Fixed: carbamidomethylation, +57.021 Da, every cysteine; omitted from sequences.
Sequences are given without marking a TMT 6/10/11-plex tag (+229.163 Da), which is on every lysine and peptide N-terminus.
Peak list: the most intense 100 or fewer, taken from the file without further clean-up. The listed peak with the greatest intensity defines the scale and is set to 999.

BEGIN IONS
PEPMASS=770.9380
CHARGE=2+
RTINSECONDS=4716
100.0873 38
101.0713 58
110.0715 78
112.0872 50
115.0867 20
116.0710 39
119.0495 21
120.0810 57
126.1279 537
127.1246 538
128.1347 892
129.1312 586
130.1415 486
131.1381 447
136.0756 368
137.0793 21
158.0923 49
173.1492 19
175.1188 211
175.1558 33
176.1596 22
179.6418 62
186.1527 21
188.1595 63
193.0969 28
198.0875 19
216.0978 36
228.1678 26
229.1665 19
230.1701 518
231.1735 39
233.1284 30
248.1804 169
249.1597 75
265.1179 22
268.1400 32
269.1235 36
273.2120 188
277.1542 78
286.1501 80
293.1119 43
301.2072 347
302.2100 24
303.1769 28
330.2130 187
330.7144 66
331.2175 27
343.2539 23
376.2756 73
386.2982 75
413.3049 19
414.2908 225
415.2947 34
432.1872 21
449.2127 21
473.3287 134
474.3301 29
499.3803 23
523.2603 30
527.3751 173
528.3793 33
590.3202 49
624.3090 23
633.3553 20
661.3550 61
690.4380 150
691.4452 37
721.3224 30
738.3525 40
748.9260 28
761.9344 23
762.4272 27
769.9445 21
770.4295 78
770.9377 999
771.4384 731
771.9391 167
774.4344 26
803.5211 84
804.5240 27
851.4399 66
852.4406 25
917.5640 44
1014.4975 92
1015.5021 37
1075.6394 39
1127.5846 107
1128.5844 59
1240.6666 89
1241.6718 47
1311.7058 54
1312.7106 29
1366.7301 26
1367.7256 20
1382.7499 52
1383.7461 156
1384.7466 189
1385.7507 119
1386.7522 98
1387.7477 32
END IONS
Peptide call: AILYLNTGYQR
Posterior probability: 0.99
Mods: only the fixed ones
Molecular formula: C68[13C]4H114N17[15N]O19
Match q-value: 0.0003
Peaks accounted for: 770.9377 (precursor^2+); 128.1347 (reporter); 771.4384 (precursor^2+ isotope); 129.1312 (reporter); 127.1246 (reporter); 126.1279 (reporter); 230.1701 (tag ion); 130.1415 (reporter); 131.1381 (reporter); 136.0756 (Y immonium); 301.2072 (b1); 414.2908 (b2); 175.1188 (y1); 273.2120 (a1); 527.3751 (b3); 771.9391 (precursor^2+ 2nd isotope); 690.4380 (b4); 1127.5846 (y9); 1014.4975 (y8); 1240.6666 (y10); 803.5211 (b5); 286.1501 (y2-17); 277.1542 (LY internal); 249.1597 (LY-28 internal); 386.2982 (a2); 851.4399 (y7); 1128.5844 (y9 isotope); 101.0713 (Q immonium); 112.0872 (R-17 immonium); 158.0923 (y1-17); 1241.6718 (y10 isotope); 917.5640 (b6); 738.3525 (y6); 1075.6394 (b8); 231.1735 (tag ion isotope); 1015.5021 (y8 isotope); 691.4452 (b4 isotope); 216.0978 (NT internal); 415.2947 (b2 isotope); 528.3793 (b3 isotope); 523.2603 (y4); 721.3224 (y6-17); 303.1769 (y2); 804.5240 (b5 isotope); 762.4272 (precursor-17^2+); 852.4406 (y7 isotope); 302.2100 (b1 isotope); 761.9344 (precursor-18^2+); 499.3803 (a3); 624.3090 (y5); 449.2127 (y3-17); 137.0793 (Y immonium isotope); 198.0875 (NT-18 internal)

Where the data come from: The sample was sourced from Bos taurus. Experimental condition: material: serum. Protease: trypsin. Instrument = Q Exactive.